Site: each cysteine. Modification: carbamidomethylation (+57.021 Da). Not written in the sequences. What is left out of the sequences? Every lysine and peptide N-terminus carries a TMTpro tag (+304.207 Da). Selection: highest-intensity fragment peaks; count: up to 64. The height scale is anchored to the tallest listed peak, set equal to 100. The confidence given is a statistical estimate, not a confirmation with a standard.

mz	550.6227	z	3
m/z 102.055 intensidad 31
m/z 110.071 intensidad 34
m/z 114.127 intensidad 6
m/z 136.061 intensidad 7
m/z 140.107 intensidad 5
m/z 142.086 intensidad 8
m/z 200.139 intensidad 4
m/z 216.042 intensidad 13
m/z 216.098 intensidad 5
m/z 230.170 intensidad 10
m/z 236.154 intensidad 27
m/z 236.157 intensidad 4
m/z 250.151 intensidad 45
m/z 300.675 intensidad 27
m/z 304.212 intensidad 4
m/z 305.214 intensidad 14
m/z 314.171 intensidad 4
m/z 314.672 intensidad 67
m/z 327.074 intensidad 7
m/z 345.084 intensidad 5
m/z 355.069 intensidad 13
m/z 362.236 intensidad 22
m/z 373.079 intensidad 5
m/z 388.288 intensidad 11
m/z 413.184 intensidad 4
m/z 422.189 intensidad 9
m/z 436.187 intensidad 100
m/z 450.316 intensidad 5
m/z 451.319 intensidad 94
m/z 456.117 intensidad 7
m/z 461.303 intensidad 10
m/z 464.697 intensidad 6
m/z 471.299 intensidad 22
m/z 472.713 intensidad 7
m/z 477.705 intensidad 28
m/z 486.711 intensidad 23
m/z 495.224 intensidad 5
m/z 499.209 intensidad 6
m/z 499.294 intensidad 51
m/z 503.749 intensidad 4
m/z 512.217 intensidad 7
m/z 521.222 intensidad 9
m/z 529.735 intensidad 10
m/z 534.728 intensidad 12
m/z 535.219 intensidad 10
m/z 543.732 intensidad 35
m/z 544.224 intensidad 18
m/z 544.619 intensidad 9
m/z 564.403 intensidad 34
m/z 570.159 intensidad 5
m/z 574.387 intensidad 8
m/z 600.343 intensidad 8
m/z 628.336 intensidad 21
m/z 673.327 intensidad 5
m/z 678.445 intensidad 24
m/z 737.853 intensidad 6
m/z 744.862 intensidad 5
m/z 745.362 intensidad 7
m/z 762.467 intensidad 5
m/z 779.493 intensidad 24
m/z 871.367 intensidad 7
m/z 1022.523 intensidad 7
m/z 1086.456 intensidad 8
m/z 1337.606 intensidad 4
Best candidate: GHEY[+79.9663]TNIK - confident, 99%
Modified residues: phosphorylation on Y4; Molecular formula: C58[13C]14H115N14[15N]4O23P; Precursor error: -0.5 ppm; Bonds covered: 7 of 7; Protein match: Tyrosine-protein phosphatase non-receptor type 11 (PTPN11, Q06124); Neutral mass: 1648.846 Da
Assignments:
- 451.319: y1
- 564.403: y2
- 678.445: y3
- 779.493: y4
- 1022.523: y5
- 362.236: b1
- 499.294: b2
- 250.151: b2++
- 628.336: b3
- 314.672: b3++
- 871.367: b4
- 436.187: b4++
- 486.711: b5++
- 1086.456: b6
- 543.732: b6++
- 762.467: y4-NH3
- 477.705: b5-H2O++
- 534.728: b6-H2O++
- 535.219: b6-NH3++
- 471.299: a2
- 600.343: a3
- 544.619: p-H2O+++
- 216.098: internal TN
- 327.074: internal Y[+79.9663]T-H2O
- 345.084: internal Y[+79.9663]T
- 355.069: internal EY[+79.9663]-H2O
- 373.079: internal EY[+79.9663]
- 102.055: imm. E
- 110.071: imm. H
- 216.042: imm. Y(ph)
- 305.214: tag ion

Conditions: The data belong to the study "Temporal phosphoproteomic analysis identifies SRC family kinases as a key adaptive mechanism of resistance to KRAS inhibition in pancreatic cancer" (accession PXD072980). The sample was prepared from Homo sapiens. Sample conditions: material: pancreatic cancer cells. Digest: trypsin. The fragmentation method was HCD, and the measurements were made on Orbitrap Exploris 480.